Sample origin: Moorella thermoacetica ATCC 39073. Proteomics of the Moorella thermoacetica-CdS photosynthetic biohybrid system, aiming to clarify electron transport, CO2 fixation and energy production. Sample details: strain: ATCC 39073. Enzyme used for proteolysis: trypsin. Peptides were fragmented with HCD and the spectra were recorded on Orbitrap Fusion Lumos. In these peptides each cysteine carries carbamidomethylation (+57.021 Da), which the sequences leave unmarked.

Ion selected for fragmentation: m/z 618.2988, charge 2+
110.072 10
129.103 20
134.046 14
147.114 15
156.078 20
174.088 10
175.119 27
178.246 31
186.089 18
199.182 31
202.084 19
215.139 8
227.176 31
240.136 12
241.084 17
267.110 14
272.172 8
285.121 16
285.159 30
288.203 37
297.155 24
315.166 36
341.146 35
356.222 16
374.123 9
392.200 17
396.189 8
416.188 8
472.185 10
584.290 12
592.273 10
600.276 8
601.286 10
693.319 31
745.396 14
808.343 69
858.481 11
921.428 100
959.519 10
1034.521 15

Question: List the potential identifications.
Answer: NSILN[Deamidated]TSQSDR
Certainty: 99%
Other candidates: none close

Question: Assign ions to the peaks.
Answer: {"174.09": "a2", "175.12": "y1", "199.18": "int IL-CO", "202.08": "b2", "227.18": "int IL", "297.16": "b3-H2O", "315.17": "b3", "592.27": "y5", "693.32": "y6", "808.34": "y7", "921.43": "y8", "1034.52": "y9"}

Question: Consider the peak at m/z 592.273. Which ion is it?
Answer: The peak at m/z 592.273 belongs to y5, i.e. the last 5 residues (SQSDR), charge 1+.

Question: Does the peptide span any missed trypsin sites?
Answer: None.

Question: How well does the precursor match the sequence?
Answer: Taking 618.2968 as the calculated m/z, the error equals +3.3 ppm.